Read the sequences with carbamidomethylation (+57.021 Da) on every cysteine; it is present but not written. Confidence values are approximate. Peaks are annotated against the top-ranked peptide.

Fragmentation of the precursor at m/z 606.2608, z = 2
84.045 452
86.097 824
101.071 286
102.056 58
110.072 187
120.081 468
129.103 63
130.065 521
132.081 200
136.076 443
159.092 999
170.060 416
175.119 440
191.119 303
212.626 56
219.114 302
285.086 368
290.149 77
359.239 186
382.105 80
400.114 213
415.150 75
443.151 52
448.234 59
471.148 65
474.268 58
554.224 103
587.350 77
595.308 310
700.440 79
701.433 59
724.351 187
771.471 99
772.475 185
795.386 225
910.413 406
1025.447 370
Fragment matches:
| m/z | ion |
|---|---|
| 84.045 | Imm-E-18 |
| 86.097 | Imm-L/I |
| 102.056 | Imm-E |
| 120.081 | Imm-F |
| 159.092 | Imm-W |
| 175.119 | y1 |
| 448.234 | y3 |
| 595.308 | y4 |
| 724.351 | y5 |
| 795.386 | y6 |
| 910.413 | y7 |
| 1025.447 | y8 |
Potential peptides: {"WDDAEFCLR": "almost certain"}
Theoretical neutral mass: 1210.5077 Da
Precursor mass error: -0.5 ppm
Explained intensity: 51%
Backbone bonds with an ion: 7 of 8
Neutral mass: 1210.507 Da
Stretches of unproven order: C7-L8
Likely co-fragmented peptide: EHSAEYQAQALIDLAR, 3+, precursor 605.64. Ions: y4 474.268, b5 554.224, y5 587.350, y6 700.440

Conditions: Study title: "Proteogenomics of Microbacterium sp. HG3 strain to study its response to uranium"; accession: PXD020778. Species of origin: Microbacterium sp. Sample details: strain: HG3. Digest: trypsin. Instrument for these spectra: Q Exactive HF.